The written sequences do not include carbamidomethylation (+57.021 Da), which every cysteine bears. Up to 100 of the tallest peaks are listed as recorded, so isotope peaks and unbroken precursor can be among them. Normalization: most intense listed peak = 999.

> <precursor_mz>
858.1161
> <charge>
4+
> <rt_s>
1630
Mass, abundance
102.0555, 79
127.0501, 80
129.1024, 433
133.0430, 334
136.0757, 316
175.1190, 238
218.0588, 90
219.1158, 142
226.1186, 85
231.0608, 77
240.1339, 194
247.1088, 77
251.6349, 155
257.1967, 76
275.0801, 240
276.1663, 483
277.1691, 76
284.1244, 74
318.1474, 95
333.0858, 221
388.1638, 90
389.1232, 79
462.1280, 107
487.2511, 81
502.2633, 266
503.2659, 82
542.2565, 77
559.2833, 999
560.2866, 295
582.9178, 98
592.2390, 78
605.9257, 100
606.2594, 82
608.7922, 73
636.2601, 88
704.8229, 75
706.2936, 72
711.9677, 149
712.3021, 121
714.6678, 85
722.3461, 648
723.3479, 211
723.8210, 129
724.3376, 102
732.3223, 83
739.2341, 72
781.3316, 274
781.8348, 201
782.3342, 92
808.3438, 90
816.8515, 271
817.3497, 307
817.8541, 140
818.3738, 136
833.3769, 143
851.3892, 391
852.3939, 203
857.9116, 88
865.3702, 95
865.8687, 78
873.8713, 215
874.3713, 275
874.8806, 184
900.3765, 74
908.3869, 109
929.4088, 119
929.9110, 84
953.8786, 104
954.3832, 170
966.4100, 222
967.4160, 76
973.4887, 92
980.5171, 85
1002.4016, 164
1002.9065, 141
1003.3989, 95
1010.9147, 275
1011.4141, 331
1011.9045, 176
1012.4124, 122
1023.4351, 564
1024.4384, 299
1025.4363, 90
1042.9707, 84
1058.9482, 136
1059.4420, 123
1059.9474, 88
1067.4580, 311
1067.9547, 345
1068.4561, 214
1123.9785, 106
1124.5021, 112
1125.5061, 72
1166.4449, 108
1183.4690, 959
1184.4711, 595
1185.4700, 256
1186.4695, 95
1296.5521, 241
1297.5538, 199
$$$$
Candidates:
- KKKDKDDDGGEDDDANCNLICGDEYGPETR, probability 0.99
Formula: C136H213N41O59S2 | Error: -0.5 ppm | Bonds covered: 19 of 29 | Observed mass: 3428.435 Da | Order taken from the database: K3-D8, G9-E11, P27-E28
Ions assigned:
102.0555 → imm E
129.1024 → b2++
133.0430 → imm C(cam)
136.0757 → imm Y
175.1190 → y1
218.0588 → internal CG
231.0608 → internal DD
251.6349 → y4++
257.1967 → b2
275.0801 → internal NC
276.1663 → y2
277.1691 → y2 M+1
284.1244 → internal GPE
333.0858 → internal CGD
388.1638 → internal CNL
389.1232 → internal NCN
462.1280 → internal CGDE
487.2511 → b8++
502.2633 → y4
503.2659 → y4 M+1
542.2565 → y5-NH3
559.2833 → y5
560.2866 → y5 M+1
582.9178 → b16+++
592.2390 → y10++
608.7922 → b11++
636.2601 → b17+++
711.9677 → b19+++
712.3021 → b19+++ M+1
722.3461 → y6
723.3479 → y6 M+1
723.8210 → b13++
781.3316 → b14++
781.8348 → b14++ M+1
782.3342 → b14++ M+2
808.3438 → b15-NH3++
816.8515 → b15++
817.3497 → b15++ M+1
817.8541 → b15++ M+2
833.3769 → y7-H2O
851.3892 → y7
852.3939 → y7 M+1
865.3702 → b16-NH3++
865.8687 → b16-NH3++ M+1
873.8713 → b16++
874.3713 → b16++ M+1
874.8806 → b16++ M+2
953.8786 → b17++
954.3832 → b17++ M+1
966.4100 → y8
967.4160 → y8 M+1
973.4887 → b8
1002.4016 → b18-NH3++
1002.9065 → b18-NH3++ M+1
1010.9147 → b18++
1011.4141 → b18++ M+1
1023.4351 → y9
1024.4384 → y9 M+1
1025.4363 → y9 M+2
1058.9482 → b19-NH3++
1059.4420 → b19-NH3++ M+1
1059.9474 → b19-NH3++ M+2
1067.4580 → b19++
1067.9547 → b19++ M+1
1068.4561 → b19++ M+2
1166.4449 → y10-NH3
1183.4690 → y10
1184.4711 → y10 M+1
1185.4700 → y10 M+2
1186.4695 → y10 M+3
1296.5521 → y11
1297.5538 → y11 M+1

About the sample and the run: The specimen is from Homo sapiens. Conditions of this sample: material: peripheral blood mononuclear cells; treatment: inflammatory stimulation; extract: nuclear proteins; method: Q Exactive LC-MS/MS. Digestion protease: trypsin. Fragmentation: HCD.